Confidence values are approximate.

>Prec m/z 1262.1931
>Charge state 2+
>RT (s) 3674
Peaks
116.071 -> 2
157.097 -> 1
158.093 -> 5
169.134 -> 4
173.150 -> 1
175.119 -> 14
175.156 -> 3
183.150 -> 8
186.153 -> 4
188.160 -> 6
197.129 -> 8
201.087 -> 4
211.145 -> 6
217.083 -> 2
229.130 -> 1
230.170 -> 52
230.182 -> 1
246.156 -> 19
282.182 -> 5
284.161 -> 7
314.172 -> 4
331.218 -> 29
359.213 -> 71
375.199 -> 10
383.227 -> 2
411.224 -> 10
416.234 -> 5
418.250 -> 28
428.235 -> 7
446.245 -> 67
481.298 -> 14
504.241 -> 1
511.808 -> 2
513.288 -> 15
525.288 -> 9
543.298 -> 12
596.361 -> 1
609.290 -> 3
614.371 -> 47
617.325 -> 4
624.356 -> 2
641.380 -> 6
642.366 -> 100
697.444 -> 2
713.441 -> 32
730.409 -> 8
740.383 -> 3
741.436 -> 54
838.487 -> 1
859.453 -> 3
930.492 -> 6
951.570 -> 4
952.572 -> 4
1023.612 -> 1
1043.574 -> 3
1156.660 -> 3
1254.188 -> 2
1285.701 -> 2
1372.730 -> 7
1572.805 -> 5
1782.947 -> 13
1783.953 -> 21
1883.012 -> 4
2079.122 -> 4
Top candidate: [TMT6plex]-ESPVVPLAESELLAEILEEAR (99%)
Mods: a TMT 6/10/11-plex tag on the N-terminus; Elemental formula: C109[13C]4H188N25[15N]O38; Precursor mass error: +1.3 ppm; Share of listed intensity explained: 89%; Protein match: Trans-1,2-dihydrobenzene-1,2-diol dehydrogenase (Dhdh, Q9DBB8); Protein positions: 301-321; Observed mass: 2522.372 Da
Fragment annotation:
| m/z | ion |
|---|---|
| 175.119 | y1 +R |
| 246.156 | y2 +A |
| 375.199 | y3 +E |
| 504.241 | y4 +E |
| 617.325 | y5 +L |
| 730.409 | y6 +I |
| 859.453 | y7 +E |
| 930.492 | y8 +A |
| 1043.574 | y9 +L |
| 1156.660 | y10 +L |
| 1285.701 | y11 +E |
| 1372.730 | y12 +S |
| 1572.805 | y14 +AE |
| 1782.947 | y16 +PL |
| 359.213 | b1 +[TMT6plex]-E |
| 446.245 | b2 +S |
| 543.298 | b3 +P |
| 642.366 | b4 +V |
| 741.436 | b5 +V |
| 838.487 | b6 +P |
| 951.570 | b7 +L |
| 158.093 | y1-NH3 |
| 229.130 | y2-NH3 |
| 428.235 | b2-H2O |
| 525.288 | b3-H2O |
| 624.356 | b4-H2O |
| 331.218 | a1 |
| 418.250 | a2 |
| 614.371 | a4 |
| 713.441 | a5 |
| 169.134 | int PV-CO |
| 183.150 | int PL-CO |
| 197.129 | int PV |
| 201.087 | int AE |
| 211.145 | int PL |
| 217.083 | int ES |
| 282.182 | int PLA |
| 284.161 | int SPV |
| 314.172 | int LAE |
| 383.227 | int SPVV |
| 411.224 | int PLAE |
| 230.170 | whole tag |
| 952.572 | b7+i |
| 1783.953 | y16+i |

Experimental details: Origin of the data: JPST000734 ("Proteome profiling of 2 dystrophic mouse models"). The sample material stems from Mus musculus. Sample conditions: strain: C57BL/6 background; material: tibialis anterior muscle; health: mixed: healthy and Duchenne muscular dystrophy models; time: 80 weeks of age; multiplexed genotypes: wild type, mdx, mdx52 (3 mice each); fraction: IEF fraction 12. Proteins were proteolysed with trypsin. The spectra come from Q Exactive, and fragmentation was by HCD.